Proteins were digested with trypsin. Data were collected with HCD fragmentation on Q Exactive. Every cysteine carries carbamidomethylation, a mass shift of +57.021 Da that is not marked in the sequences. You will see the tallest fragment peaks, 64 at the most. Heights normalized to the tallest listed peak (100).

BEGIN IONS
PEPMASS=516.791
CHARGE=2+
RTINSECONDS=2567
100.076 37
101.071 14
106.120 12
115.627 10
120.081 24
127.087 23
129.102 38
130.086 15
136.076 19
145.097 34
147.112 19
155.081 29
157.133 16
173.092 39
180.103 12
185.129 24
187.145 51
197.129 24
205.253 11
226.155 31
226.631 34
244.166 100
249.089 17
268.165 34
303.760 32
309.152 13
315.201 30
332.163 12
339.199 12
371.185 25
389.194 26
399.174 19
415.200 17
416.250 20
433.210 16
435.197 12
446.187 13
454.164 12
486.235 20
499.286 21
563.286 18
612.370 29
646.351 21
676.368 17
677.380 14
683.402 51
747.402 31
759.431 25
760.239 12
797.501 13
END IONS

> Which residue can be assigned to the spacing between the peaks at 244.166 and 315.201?
Gap: 71.035 | Match: alanine (A) | Residue mass: 71.037

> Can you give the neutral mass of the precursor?
Computed: 1031.567 Da. Method: (m/z − 1.00728) × 2.

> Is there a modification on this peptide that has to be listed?
Yes, as follows: oxidation on M6.

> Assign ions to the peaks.
y_1 +K at 147.112, y_2 +P at 244.166, y_3 +A at 315.201, y_4 +T at 416.250, y_5 +M[Oxidation] at 563.286, y_6 +I at 676.368, y_7 +A at 747.402, b_2 +AT at 173.092, y_1-H2O at 129.102, y_1-NH3 at 130.086, y_2-H2O at 226.155, y_5-CH4SO at 499.286, y_6-CH4SO at 612.370, b_2-H2O at 155.081, b_3-H2O at 268.165, b_4-H2O at 339.199, a_2 at 145.097, int(AIM[Oxidation]) at 332.163, int(AIM[Oxidation]T) at 433.210

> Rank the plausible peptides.
- ATLAIM[Oxidation]TAPK, confident

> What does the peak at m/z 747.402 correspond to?
That peak, m/z 747.402, is y_7: the last 7 residues (AIMTAPK), charge 1+.